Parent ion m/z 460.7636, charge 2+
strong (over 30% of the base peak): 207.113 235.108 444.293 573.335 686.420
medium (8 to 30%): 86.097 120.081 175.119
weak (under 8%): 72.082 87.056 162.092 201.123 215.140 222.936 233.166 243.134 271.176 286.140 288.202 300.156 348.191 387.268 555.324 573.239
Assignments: imm(V) (72.082) | imm(L/I) (86.097) | imm(F) (120.081) | y1 (175.119) | a2 (207.113) | LE-CO internal (215.140) | b2 (235.108) | LE internal (243.134) | y2-NH3 (271.176) | EGV internal (286.140) | y2 (288.202) | LEG internal (300.156) | b3 (348.191) | y3 (387.268) | y4 (444.293) | y5-H2O (555.324) | y5 (573.335) | y6 (686.420)
Shortlist:
- SFLEGVIR, 99%
Modifications: none
Elemental formula: C42H69N11O12
Mass error: -0.1 ppm
Share of listed intensity explained: 96%
Cleavages seen: 6 of 7
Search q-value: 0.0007
Source protein: Histone H4 (BJF96_g1698, A0A2J8CDB3)
Position in protein: 61-68
Organism: Verticillium dahliae
Measured neutral mass: 919.513 Da
Residues the ladder does not order: S1-F2

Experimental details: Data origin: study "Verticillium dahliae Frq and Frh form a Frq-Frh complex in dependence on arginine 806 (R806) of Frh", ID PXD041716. The sample originates from Verticillium dahliae JR2. Experimental condition: strain: JR2; material: mycelium; medium: simulated xylem medium; time: 2 days; extract: GFP pull-down eluate. Proteolysis: trypsin. Acquired on Q Exactive HF. These are deconvoluted peaks, so an ion of higher charge, the precursor included, can appear at its 1+ m/z.